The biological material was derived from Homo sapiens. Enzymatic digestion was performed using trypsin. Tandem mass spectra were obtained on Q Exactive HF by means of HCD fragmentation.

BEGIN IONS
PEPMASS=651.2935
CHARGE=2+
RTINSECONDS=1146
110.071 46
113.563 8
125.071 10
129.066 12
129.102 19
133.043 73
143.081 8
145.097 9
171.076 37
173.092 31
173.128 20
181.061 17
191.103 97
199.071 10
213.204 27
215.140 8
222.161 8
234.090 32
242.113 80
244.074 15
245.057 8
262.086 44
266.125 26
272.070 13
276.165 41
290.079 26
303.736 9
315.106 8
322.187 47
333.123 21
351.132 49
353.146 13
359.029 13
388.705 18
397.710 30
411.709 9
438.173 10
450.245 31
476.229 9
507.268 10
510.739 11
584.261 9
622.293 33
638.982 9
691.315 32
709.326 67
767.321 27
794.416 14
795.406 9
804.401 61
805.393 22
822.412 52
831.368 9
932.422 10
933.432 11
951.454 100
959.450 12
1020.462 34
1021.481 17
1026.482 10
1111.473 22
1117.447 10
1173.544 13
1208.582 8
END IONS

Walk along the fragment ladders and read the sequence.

The 2+ precursor at m/z 651.2935 corresponds to a neutral mass of 1300.572 Da.

The y series is read from the C-terminus and starts from water plus a proton (19.018):
y2 191.103: +172.085 = tentatively A + T, order unknown
y3 351.132: +160.029 = C(+57.02)
y 1117.447: +766.315 = a gap of unknown composition
From the end of the y ladder to the whole peptide (MH+): 184.13 = tentatively A + L/I, order unknown

Here is the b series, read from the N-terminus and starting from a proton (1.007):
b 322.187: +321.180 = a gap of unknown composition
b 450.245: +128.058 = Q
b 507.268: +57.023 = G
b 622.293: +115.025 = D
b 709.326: +87.033 = S
b 822.412: +113.086 = L/I
b 951.454: +129.042 = E
b 1111.473: +160.019 = C(+57.02)
From the final b ion to the whole peptide (MH+ minus water): 172.10 = tentatively A + T, order unknown

From b 322.187, y 1117.447 and the neutral mass: 137.05 = H

Combined: {184.13}HQGDSLEC[Carbamidomethyl]{172.085}. These steps give only the mass of each gap. L is written for L/I.

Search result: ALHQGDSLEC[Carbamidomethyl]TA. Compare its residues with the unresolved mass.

The gap of 184.13 is AL, calculated 184.121.
The gap of 172.085 is TA, calculated 172.085.
The whole peptide comes to 1300.572 Da, against 1300.572 measured.

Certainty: 0.99
Fragment annotation:
- imm. H, 110.071
- imm. C(cam), 133.043
- y2-H2O, 173.092
- y2, 191.103
- internal C[Carbamidomethyl]T-CO, 234.090
- internal C[Carbamidomethyl]T-H2O, 244.074
- internal C[Carbamidomethyl]T, 262.086
- internal HQ, 266.125
- internal EC[Carbamidomethyl]-H2O, 272.070
- internal EC[Carbamidomethyl], 290.079
- b3, 322.187
- y3-H2O, 333.123
- y3, 351.132
- b8(2+), 411.709
- internal HQGD, 438.173
- b4, 450.245
- b9(2+), 476.229
- b5, 507.268
- b6, 622.293
- b7-H2O, 691.315
- b7, 709.326
- a8, 794.416
- b8-H2O, 804.401
- b8, 822.412
- b9, 951.454
- b10, 1111.473
- y10, 1117.447